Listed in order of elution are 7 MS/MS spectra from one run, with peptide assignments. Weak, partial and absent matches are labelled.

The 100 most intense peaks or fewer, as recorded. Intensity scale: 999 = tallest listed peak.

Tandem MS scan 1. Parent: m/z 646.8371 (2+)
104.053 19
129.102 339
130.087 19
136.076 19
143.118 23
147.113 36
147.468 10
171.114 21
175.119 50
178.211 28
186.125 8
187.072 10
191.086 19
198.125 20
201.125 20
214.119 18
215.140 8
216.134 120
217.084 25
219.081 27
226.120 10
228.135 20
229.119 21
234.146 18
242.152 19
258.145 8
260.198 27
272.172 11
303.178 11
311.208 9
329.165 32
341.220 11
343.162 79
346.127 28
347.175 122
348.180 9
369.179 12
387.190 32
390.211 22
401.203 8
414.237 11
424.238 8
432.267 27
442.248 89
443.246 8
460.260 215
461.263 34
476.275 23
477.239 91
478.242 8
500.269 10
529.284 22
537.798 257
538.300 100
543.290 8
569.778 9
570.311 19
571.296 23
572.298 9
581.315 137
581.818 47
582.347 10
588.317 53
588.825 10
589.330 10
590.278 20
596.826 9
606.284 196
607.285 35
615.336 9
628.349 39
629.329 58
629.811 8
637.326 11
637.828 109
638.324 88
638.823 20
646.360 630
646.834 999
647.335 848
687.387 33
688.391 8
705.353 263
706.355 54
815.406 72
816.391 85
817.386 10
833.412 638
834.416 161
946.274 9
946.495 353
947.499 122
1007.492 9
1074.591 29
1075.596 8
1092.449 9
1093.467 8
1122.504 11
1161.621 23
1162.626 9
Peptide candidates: no confident match

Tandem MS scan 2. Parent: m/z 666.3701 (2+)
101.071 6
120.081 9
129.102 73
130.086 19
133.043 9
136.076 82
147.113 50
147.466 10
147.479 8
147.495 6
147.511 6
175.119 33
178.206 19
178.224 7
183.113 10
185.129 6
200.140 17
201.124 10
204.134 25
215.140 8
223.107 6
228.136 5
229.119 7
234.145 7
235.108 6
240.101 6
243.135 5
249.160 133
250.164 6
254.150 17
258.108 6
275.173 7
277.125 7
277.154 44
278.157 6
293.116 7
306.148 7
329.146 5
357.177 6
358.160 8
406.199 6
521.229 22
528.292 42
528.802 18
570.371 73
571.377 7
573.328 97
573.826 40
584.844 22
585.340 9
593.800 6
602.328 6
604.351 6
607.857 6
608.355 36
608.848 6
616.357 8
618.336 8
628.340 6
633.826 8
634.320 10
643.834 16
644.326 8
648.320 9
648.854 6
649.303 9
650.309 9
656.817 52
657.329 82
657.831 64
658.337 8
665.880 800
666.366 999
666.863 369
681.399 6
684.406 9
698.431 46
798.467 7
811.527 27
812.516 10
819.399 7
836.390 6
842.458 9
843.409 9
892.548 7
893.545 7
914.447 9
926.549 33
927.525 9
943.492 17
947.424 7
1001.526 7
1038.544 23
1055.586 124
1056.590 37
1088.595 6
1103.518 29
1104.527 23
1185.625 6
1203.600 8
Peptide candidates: unassigned

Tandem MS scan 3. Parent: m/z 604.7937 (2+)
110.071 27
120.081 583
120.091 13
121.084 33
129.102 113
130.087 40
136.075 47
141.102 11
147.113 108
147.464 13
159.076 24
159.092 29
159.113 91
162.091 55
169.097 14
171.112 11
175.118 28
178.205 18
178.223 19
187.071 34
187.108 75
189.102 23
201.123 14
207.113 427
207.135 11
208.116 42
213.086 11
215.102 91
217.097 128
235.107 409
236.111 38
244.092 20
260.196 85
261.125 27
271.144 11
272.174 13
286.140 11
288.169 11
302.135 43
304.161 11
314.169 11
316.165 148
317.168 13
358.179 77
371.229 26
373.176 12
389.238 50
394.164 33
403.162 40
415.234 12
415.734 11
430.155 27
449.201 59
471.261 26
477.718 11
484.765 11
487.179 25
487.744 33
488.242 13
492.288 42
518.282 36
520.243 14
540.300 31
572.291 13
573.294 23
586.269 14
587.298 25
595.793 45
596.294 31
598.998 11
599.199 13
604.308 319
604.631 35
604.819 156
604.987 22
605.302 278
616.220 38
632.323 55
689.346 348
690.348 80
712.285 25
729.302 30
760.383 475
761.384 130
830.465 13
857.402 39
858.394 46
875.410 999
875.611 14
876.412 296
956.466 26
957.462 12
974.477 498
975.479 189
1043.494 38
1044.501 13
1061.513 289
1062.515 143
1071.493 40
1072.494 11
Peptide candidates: no peptide assigned

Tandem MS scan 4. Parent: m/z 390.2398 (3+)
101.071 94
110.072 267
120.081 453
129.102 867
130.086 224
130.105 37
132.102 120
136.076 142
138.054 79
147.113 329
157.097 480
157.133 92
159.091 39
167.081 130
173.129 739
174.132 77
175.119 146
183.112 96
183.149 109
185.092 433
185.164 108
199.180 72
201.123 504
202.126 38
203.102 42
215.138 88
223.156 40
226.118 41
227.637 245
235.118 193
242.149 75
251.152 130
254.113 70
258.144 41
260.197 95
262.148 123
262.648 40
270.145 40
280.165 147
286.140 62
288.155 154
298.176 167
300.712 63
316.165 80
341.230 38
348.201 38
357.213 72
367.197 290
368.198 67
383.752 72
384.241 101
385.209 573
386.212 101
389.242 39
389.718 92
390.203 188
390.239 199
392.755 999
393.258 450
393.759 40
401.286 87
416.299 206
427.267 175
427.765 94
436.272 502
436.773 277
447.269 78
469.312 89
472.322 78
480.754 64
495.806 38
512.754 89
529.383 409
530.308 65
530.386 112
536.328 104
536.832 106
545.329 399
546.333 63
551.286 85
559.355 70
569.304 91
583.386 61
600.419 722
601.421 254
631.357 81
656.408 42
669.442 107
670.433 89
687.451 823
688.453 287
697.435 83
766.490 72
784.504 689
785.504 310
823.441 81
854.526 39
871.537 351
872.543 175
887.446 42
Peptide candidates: none found

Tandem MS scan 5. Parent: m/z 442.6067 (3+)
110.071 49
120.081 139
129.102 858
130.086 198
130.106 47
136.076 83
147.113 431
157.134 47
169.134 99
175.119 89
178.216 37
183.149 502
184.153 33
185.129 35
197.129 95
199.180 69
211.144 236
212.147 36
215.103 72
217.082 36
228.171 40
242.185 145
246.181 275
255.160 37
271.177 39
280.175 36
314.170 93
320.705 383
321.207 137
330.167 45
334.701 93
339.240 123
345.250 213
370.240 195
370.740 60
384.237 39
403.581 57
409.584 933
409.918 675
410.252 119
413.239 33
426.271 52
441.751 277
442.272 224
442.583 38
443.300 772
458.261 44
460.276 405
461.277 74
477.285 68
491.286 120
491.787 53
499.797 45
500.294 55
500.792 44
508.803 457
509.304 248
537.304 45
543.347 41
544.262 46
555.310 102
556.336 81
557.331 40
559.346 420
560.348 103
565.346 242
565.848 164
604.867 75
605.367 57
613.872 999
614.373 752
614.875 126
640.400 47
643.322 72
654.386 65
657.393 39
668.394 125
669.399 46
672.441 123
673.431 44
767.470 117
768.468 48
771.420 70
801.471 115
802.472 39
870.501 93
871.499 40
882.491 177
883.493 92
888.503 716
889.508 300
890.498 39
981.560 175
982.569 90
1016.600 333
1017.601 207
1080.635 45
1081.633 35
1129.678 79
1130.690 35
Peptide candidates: no confident match

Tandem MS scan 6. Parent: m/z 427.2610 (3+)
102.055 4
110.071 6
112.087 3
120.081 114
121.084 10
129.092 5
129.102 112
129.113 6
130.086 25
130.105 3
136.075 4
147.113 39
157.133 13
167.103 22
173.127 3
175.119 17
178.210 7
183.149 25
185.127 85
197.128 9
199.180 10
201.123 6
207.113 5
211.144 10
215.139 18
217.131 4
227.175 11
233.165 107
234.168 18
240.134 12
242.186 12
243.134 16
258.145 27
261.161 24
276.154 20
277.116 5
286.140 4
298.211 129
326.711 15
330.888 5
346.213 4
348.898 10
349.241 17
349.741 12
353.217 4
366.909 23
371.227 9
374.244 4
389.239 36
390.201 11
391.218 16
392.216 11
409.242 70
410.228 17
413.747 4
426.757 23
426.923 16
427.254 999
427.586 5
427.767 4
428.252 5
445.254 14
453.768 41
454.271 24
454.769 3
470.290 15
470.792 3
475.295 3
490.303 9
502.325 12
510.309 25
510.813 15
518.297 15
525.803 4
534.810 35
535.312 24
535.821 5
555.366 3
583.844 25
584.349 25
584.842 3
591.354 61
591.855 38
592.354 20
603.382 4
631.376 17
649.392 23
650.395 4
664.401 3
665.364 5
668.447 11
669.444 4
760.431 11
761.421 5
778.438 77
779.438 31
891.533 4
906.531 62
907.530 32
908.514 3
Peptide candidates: unknown

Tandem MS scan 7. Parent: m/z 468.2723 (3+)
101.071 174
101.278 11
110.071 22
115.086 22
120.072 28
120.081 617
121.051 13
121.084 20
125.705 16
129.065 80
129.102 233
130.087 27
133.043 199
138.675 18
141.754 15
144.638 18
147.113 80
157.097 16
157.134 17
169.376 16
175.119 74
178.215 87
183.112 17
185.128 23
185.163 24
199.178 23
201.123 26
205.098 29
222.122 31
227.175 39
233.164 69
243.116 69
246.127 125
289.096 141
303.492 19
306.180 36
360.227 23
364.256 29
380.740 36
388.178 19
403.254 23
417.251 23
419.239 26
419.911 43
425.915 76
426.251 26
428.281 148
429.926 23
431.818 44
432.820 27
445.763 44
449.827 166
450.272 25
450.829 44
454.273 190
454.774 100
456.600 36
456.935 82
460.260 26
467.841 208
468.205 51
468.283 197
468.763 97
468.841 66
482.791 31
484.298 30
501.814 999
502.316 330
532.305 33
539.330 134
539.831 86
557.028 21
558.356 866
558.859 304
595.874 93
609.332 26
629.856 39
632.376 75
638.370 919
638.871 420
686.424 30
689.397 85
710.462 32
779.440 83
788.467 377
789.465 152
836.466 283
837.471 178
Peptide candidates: not identified

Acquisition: Recorded for this sample: run type: standard; material: synthetic tryptic peptide pool. The fragmentation method was HCD, and the measurements were made on Orbitrap Fusion ETD. Source: synthetic peptides.